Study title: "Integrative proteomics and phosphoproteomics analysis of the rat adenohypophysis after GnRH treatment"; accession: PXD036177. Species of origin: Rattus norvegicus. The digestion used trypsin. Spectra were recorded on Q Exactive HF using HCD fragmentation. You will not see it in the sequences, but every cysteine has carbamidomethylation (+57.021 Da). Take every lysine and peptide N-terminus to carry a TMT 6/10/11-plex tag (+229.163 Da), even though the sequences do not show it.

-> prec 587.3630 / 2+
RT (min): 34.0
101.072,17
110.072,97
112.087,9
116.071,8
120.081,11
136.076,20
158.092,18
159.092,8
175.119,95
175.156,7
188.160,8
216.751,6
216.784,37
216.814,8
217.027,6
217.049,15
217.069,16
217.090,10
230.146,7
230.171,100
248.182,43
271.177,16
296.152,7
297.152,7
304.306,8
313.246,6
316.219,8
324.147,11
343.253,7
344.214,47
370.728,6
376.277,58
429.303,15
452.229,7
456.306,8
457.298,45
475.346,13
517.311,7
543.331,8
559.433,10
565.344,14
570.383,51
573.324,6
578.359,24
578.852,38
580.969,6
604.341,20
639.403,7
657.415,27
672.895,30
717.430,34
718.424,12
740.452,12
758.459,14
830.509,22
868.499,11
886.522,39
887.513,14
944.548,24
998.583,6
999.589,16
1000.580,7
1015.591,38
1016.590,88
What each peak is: 230.171 is whole tag; 175.119 is y1; 570.383 is b3; 344.214 is b1; 457.298 is b2; 886.522 is b6; 578.852 is prec-NH3^2+; 717.430 is y6; 657.415 is b4; 578.359 is prec-H2O^2+; 830.509 is y7; 604.341 is y5; 158.092 is y1-NH3; 101.072 is imm(Q); 271.177 is y2-NH3; 429.303 is a2; 758.459 is b5; 740.452 is b5-H2O; 112.087 is imm(R-NH3); 316.219 is a1; 517.311 is y4; 639.403 is b4-H2O
Shortlist:
1. NILSTQLR	firm
Mods: only the fixed ones; Monoisotopic mass: 1172.7080 Da; Bond coverage: 7 of 7; Protein's organism: Rattus norvegicus; Neutral mass: 1172.711 Da